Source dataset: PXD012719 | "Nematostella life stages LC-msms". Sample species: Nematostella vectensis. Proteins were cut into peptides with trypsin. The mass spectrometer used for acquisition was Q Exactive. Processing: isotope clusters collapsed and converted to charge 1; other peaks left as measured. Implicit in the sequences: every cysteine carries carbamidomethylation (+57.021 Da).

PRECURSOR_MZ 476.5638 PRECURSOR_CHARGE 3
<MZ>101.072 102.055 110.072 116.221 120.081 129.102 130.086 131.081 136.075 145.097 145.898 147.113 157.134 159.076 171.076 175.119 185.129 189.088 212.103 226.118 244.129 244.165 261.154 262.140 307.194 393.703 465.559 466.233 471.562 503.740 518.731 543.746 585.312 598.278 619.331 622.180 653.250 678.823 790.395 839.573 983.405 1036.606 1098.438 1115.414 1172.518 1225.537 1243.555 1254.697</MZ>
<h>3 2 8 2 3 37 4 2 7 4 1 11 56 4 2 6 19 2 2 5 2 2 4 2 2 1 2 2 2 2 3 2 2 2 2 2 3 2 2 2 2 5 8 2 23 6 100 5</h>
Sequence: ALASSERDYSSNK
P(correct): 0.99
Calculated mass: 1426.6688 Da | Matched intensity: 75% | Bonds covered: 6 of 12 | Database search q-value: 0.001 | Protein's organism: Nematostella vectensis | Precursor neutral mass: 1426.670 Da
Peak annotations: 102.055: imm E, 129.102: y1-H2O, 130.086: y1-NH3, 131.081: y2(2+), 136.075: imm Y, 147.113: y1, 157.134: a2, 159.076: AS internal, 185.129: b2, 244.129: y2-NH3, 261.154: y2, 598.278: y5, 678.823: y12(2+), 1172.518: y10, 1225.537: y11-H2O, 1243.555: y11